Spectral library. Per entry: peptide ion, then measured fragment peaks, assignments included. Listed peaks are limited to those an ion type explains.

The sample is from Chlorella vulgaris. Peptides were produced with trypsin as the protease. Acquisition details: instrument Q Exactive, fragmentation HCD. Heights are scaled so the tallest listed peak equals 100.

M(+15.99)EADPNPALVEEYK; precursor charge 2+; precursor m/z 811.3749
- (129.102,16) y1-H2O
- (136.075,17) Imm-Y
- (147.113,21) y1
- (169.097,20) int(PA)
- (212.103,39) int(PN)
- (213.087,20) b2-CH4SO
- (249.090,57) a2
- (259.073,31) b2-H2O
- (277.085,100) b2
- (282.180,18) int(PAL)
- (284.124,23) b3-CH4SO
- (310.176,24) y2
- (348.122,59) b3
- (380.191,16) int(PNPA)
- (399.150,33) b4-CH4SO
- (421.207,10) y3-H2O
- (463.148,60) b4
- (493.279,19) int(PNPAL)
- (568.259,31) y4
- (592.344,11) int(PNPALV)
- (639.334,12) int(PALVEE)
- (667.328,29) y5
- (780.411,21) y6
- (851.446,10) y7
- (948.502,79) y8
- (1062.554,10) y9
- (1159.597,91) y10
- (1274.620,17) y11
Conf.: 99%

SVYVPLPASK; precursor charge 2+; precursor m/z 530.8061
- (129.102,32) y1-H2O
- (130.086,13) y1-NH3
- (136.076,100) Imm-Y
- (147.113,19) y1
- (159.077,8) int(AS)
- (159.113,75) a2
- (183.149,11) int(PL-CO)
- (187.108,34) b2
- (211.144,9) int(PL)
- (234.144,12) y2
- (235.144,26) int(VY-CO)
- (256.129,10) int(PAS)
- (263.139,9) int(VY)
- (306.691,8) y6²⁺
- (350.172,23) b3
- (402.235,84) y4
- (612.374,85) y6
- (874.503,9) y8
Conf.: 99%

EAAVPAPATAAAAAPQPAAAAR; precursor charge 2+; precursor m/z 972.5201
- (141.102,18) int(PA-CO)
- (169.097,37) int(PA)
- (175.119,7) y1
- (201.087,37) b2
- (226.118,19) int(PQ)
- (252.134,16) int(PAT-H2O)
- (254.113,24) b3-H2O
- (270.144,24) int(PAT)
- (272.124,93) b3
- (337.187,18) int(PAPA)
- (341.181,14) int(APAT)
- (343.200,23) a4
- (371.192,12) b4
- (412.218,14) int(PATAA)
- (438.232,11) int(PAPAT)
- (483.254,15) int(PATAAA)
- (509.271,14) int(PAPATA)
- (556.317,17) y6
- (703.378,14) y16²⁺
- (781.431,90) y8
- (787.420,12) y18²⁺
- (852.469,36) y9
- (923.506,39) y10
- (994.540,39) y11
- (1065.571,43) y12
- (1136.615,29) y13
- (1405.747,64) y16
- (1573.844,100) y18
Conf.: 99%